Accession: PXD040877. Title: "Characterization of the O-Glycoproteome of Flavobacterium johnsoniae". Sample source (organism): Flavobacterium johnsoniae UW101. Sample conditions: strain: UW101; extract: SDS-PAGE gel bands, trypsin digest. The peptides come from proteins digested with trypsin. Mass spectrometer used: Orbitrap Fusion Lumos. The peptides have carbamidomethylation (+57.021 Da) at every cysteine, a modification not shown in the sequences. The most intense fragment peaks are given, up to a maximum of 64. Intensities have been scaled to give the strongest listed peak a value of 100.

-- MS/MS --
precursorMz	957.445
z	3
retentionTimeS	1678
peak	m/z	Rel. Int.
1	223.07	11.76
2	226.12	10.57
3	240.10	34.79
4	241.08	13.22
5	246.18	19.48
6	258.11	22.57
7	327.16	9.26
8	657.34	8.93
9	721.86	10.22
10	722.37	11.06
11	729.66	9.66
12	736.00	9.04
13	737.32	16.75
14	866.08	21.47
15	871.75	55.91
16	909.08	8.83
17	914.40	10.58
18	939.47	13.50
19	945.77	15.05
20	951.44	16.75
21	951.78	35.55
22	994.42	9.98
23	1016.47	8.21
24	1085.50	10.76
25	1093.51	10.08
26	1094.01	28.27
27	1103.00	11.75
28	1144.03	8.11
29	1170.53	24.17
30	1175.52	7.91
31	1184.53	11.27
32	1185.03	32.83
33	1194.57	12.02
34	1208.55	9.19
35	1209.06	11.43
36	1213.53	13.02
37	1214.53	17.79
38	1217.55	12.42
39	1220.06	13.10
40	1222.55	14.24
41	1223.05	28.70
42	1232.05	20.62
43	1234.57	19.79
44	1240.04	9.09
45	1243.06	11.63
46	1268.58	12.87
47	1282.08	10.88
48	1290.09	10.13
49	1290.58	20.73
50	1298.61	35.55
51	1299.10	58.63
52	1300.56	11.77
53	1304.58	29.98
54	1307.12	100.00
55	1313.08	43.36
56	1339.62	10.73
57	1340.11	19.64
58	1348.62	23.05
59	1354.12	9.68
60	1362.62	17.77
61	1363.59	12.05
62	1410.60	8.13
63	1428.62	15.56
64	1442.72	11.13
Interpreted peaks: 246.18 y(2)+ +VK; 657.34 y(11)++; 1442.72 y(12)+ +E; 721.86 y(12)++; 1093.51 y(18)++; 1144.03 y(19)++ +T; 1194.57 y(20)++ +T; 1307.12 y(22)++ +PQ; 871.75 y(22)+++; 258.11 b(2)+ +EQ; 994.42 b(9)+; 1428.62 b(12)+ +RYD; 914.40 b(15)++ +ENR; 1313.08 b(22)++; 1362.62 b(23)++ +V; 1016.47 y(17)-NH3++; 1298.61 y(22)-NH3++; 240.10 b(2)-H2O+; 241.08 b(2)-NH3+; 1410.60 b(12)-H2O+; 1222.55 b(21)-H2O++; 1223.05 b(21)-NH3++; 1304.58 b(22)-NH3++; 327.16 a(3)+; 951.44 p-H2O+++; 951.78 p-NH3+++; 226.12 internal QP; 722.37 y(12)++ M+1
Match: EQPQTTHGDRYDENRPYSISSYVK (highly likely)
Modifications: none | Elemental formula: C123H184N36O44 | Calculated monoisotopic mass: 2869.3267 Da | Explained intensity: 52% | Bond coverage: 10 of 23 | From protein: Peptidase family M1, membrane alanine aminopeptidase (Fjoh_1191, A5FKP8) | Protein positions: 443-466 | Protein's organism: Flavobacterium johnsoniae